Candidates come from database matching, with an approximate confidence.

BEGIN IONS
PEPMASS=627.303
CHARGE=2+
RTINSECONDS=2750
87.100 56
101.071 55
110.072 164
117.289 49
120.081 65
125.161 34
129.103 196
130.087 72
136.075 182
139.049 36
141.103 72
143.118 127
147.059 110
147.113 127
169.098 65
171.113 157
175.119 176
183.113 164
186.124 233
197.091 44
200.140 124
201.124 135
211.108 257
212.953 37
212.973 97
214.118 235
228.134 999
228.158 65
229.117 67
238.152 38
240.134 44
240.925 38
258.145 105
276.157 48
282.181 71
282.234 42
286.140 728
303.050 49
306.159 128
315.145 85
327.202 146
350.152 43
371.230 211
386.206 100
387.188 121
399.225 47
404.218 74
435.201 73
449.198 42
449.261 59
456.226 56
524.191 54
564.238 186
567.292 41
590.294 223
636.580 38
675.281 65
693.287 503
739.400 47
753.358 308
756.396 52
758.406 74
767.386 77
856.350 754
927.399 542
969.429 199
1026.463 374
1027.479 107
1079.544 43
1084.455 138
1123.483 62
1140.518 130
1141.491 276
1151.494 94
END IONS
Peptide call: INVC(pam)YWQEK 0.99
PTMs: propionamide on C4
Intensity explained: 39%
Source protein: Peroxisomal sarcosine oxidase (PIPOX, Q29RU9)
Residues: 224-232
Measured neutral mass: 1252.591 Da
Order not fixed by the main ion series: none
Explained peaks: 147.113 [y1 +K], 276.157 [y2 +E], 404.218 [y3 +Q], 590.294 [y4 +W], 753.358 [y5 +Y], 927.399 [y6 +C(pam)], 1026.463 [y7 +V], 1140.518 [y8 +N], 228.134 [b2 +IN], 327.202 [b3 +V], 129.103 [y1-H2O], 130.087 [y1-NH3], 258.145 [y2-H2O], 386.206 [y3-H2O], 387.188 [y3-NH3], 1123.483 [y8-NH3], 211.108 [b2-NH3], 200.140 [a2], 101.071 [imm. Q], 136.075 [imm. Y]
Another precursor seems to contribute: LGDLYEEEMR (2+, m/z 627.79): 171.113 [b2], 175.119 [y1], 286.140 [b3], 306.159 [y2], 399.225 [b4], 435.201 [y3], 693.287 [y5], 856.350 [y6], 969.429 [y7], 1084.455 [y8]

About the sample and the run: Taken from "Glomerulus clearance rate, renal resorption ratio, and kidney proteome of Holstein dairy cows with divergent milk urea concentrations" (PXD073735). The sample originates from Bos taurus. Sample conditions: strain: German Holstein; material: kidney cortex and medulla; medium: total mixed ration, 15% crude protein. For digestion, trypsin was used. Data acquired on Q Exactive HF.